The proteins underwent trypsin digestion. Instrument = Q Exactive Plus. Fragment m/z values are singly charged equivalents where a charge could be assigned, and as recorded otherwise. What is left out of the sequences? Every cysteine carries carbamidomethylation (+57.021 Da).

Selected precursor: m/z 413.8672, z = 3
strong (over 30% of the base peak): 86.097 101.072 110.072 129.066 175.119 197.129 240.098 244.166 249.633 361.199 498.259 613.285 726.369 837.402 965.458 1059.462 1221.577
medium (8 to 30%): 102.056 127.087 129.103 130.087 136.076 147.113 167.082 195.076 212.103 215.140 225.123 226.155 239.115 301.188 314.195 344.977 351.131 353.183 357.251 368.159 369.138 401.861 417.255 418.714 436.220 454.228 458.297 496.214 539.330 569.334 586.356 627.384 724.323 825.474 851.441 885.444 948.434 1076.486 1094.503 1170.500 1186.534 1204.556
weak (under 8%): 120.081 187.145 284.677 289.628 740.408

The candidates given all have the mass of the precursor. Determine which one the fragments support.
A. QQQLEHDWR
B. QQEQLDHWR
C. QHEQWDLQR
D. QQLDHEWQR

Which one? B, QQEQLDHWR. Matched b and y ions per candidate: 4 for A, 6 for B, 1 for C and 1 for D.

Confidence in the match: 99%
Fragment annotation:
86.097,immonium L/I
101.072,a1
102.056,immonium E
110.072,immonium H
175.119,y1
239.115,b2-H2O
240.098,b2-NH3
249.633,y3(2+)
361.199,y2
368.159,b3-H2O
369.138,b3-NH3
418.714,y6-H2O(2+)
496.214,b4-H2O
498.259,y3
613.285,y4
724.323,b6-H2O
726.369,y5
837.402,y6-NH3
965.458,y7-H2O
1094.503,y8-NH3